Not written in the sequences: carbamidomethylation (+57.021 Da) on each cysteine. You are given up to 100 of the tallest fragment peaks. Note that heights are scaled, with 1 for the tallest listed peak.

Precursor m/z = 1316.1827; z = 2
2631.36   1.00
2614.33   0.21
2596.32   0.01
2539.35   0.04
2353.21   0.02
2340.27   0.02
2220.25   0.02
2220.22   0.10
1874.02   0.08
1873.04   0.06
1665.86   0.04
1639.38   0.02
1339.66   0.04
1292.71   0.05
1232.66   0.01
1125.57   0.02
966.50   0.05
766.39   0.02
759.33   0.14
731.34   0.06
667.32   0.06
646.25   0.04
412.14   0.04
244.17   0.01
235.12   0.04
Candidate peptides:
1) NCHPHLPVAVVDNLVSLVFNQMK | probable, 90%
PTMs: only the fixed ones
Chemical formula: C117H187N33O32S2
Mass error: +1.8 ppm
Explained intensity: 79%
Cleavages seen: 8 of 22
From protein: Uncharacterized protein (NEMVEDRAFT_v1g244093, A7SB97)
Species: Nematostella vectensis
Measured neutral mass: 2630.351 Da
Order taken from the database: N1-H3, P4-H5, P7-V10, V11-D12, N13-V15, S16-L17, F19-K23
Explained peaks: precursor (2631.36); b6 (759.33); y20 (2220.22); y17 (1873.04); y5 (667.32); a6 (731.34); y11 (1292.71); y8 (966.50); b3 (412.14); b5 (646.25); b12 (1339.66); b15 (1665.86); y6 (766.39); y21-NH3 (2340.27); b10 (1125.57)

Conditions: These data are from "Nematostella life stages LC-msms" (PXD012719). The origin of the sample is Nematostella vectensis. The sample was digested using trypsin. Instrument | Q Exactive. Processing: isotope clusters collapsed and converted to charge 1; other peaks left as measured.